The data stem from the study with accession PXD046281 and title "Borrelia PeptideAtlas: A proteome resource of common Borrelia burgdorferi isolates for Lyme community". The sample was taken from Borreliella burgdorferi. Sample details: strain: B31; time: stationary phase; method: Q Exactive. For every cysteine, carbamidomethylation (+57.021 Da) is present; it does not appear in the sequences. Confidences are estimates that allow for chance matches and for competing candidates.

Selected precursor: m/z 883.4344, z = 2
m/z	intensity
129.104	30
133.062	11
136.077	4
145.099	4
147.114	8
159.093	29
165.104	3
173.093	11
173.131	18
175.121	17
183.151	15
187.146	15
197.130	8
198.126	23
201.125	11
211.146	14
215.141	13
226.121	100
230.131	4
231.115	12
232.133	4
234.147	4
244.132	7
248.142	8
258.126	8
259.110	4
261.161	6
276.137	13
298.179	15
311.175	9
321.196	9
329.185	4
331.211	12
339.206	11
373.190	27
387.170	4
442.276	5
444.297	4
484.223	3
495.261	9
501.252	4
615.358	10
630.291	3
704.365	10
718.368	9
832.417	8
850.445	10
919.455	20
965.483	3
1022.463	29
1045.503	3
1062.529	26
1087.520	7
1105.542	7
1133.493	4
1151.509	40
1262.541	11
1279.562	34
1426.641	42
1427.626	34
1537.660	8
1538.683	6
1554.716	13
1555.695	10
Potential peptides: not identified